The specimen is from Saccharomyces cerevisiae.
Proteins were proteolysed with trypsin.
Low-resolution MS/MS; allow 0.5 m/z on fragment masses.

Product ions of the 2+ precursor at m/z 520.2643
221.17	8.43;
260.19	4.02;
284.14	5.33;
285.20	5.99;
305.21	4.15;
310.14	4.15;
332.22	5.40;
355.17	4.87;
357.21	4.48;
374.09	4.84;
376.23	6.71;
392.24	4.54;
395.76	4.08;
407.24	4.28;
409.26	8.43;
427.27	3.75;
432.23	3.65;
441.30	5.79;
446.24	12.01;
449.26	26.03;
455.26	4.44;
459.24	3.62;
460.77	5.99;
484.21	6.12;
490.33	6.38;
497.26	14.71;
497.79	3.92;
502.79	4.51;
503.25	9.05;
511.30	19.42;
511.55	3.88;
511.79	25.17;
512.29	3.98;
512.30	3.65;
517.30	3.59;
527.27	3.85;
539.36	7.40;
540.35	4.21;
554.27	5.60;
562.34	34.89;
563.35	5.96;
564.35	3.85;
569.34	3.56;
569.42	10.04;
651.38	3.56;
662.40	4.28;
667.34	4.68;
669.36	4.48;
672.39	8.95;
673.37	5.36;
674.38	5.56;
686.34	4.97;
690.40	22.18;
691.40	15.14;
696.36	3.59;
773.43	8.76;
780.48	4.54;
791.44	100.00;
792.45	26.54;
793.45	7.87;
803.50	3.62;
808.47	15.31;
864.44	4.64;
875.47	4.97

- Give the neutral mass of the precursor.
  1038.514 Da; that is (m/z − 1.00728) times 2.

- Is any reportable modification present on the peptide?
  No reportable modification.

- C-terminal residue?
  Lysine, K.

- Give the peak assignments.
  y3+ +NMK at 392.24, y4+ +G at 449.26, y5+ +L at 562.34, y6+ +Q at 690.40, y7+ +T at 791.44, y2-H2O+ at 260.19, y4-NH3+ at 432.23, y6-H2O+ at 672.39, y7-H2O+ at 773.43, b3-H2O+ at 332.22, b8-H2O+ at 875.47, a2+ at 221.17, prec-H2O++ at 511.30, y7+ iso1 at 792.45

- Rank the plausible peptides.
  TFTQLGNMK
Confidence: very strong
Other candidates: -

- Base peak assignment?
  The peak at m/z 791.44 belongs to y7+, i.e. the last 7 residues (TQLGNMK), charge 1+.

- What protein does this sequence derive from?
  Transcription factor AZF1 (AZF1, P41696), residues 687 to 695.

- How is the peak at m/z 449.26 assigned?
  m/z 449.26 = y4+; the last 4 residues (GNMK), charge 1+.

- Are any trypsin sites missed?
  Missed cleavages: none.